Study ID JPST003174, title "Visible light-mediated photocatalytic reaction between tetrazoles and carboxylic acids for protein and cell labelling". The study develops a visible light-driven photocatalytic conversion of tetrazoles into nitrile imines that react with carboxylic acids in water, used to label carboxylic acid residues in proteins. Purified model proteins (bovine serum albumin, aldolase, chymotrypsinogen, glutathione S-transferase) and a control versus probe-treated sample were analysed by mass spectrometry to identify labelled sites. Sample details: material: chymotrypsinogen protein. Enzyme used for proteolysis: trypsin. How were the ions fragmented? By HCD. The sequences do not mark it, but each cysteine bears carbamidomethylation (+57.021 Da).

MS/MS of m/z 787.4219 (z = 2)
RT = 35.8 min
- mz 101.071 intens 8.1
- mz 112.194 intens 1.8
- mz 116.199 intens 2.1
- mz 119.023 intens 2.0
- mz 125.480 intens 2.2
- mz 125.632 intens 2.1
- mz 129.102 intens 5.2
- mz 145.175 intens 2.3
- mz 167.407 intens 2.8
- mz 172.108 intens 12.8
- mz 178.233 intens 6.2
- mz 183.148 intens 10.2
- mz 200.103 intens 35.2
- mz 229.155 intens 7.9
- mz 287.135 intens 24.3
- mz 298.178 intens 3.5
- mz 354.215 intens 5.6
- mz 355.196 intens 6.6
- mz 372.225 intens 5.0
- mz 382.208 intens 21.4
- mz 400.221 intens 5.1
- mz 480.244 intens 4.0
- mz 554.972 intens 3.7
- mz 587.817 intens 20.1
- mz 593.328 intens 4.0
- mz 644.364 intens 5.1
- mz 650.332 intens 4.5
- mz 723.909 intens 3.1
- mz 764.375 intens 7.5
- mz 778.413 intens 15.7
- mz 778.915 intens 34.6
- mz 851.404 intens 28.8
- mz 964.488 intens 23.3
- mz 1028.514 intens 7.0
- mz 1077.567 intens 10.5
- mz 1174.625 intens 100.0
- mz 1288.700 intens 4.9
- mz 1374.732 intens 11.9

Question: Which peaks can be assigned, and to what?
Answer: {"y5": 650.332, "y6 +N": 764.375, "y7 +S": 851.404, "y8 +L": 964.488, "y9 +L": 1077.567, "y10 +P": 1174.625, "y10²⁺": 587.817, "y11²⁺ +L": 644.364, "y12 +S": 1374.732, "b2 +QA": 200.103, "b3 +S": 287.135, "b4 +L": 400.221, "y1-H2O": 129.102, "b4-H2O": 382.208, "b5-NH3": 480.244, "b6-NH3": 593.328, "a1": 101.071, "a2": 172.108, "a4": 372.225, "p-H2O²⁺": 778.413, "p-NH3²⁺": 778.915, "SLP internal": 298.178}

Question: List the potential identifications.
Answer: QASLPLLSNTNCKK
Confidence in the match: 99%

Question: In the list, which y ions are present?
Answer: y5, y6, y7, y8, y9, y10, y11 and y12.

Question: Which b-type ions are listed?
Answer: b2, b3 and b4.

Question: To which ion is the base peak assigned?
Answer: You are looking at y10 at m/z 1174.625, which corresponds to the last 10 residues (PLLSNTNCKK), charge 1+.